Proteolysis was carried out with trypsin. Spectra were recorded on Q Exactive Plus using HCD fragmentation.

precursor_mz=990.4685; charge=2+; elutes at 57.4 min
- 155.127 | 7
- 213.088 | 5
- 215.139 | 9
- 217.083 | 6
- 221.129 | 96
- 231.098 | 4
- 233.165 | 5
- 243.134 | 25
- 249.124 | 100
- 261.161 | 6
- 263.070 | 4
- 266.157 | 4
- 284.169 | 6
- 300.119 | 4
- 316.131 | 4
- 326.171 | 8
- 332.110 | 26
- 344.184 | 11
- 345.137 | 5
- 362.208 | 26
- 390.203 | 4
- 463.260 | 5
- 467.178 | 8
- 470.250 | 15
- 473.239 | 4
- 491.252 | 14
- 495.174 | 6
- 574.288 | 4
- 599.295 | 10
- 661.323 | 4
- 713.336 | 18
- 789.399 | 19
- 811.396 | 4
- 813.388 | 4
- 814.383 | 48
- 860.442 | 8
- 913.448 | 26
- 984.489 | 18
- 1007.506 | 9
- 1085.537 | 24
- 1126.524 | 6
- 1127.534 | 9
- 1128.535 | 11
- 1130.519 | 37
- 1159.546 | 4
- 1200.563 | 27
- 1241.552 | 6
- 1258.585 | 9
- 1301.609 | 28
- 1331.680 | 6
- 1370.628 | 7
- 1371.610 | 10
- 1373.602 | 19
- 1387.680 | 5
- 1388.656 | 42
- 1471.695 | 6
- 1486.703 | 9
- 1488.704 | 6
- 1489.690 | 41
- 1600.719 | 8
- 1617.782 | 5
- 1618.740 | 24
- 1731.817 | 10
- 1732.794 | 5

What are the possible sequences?
TFLETSTDTAVTNEWEK[+8.0142]
Est. probability: 99%

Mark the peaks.
155.127: y1, 213.088: int ET-18, 215.139: int LE-28, 217.083: int TD, 221.129: a2, 231.098: int ET, 233.165: int FL-28, 243.134: int LE, 249.124: b2, 261.161: int FL, 266.157: y2-18, 284.169: y2, 316.131: int EW, 326.171: int LET-18, 344.184: int LET, 362.208: b3, 390.203: int FLE, 463.260: a4, 470.250: y3, 473.239: b4-18, 491.252: b4, 574.288: b5-18, 599.295: y4, 661.323: b6-18, 713.336: y5, 814.383: y6, 913.448: y7, 984.489: y8, 1085.537: y9, 1200.563: y10, 1301.609: y11, 1370.628: y12-18, 1371.610: y12-17, 1388.656: y12, 1471.695: y13-18, 1489.690: y13, 1600.719: y14-18, 1618.740: y14, 1731.817: y15

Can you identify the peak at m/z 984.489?
The ion observed at m/z 984.489 is y8. It represents the last 8 residues (AVTNEWEK), charge 1+.

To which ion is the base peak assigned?
The peak at m/z 249.124 is b2: the first 2 residues (TF), charge 1+.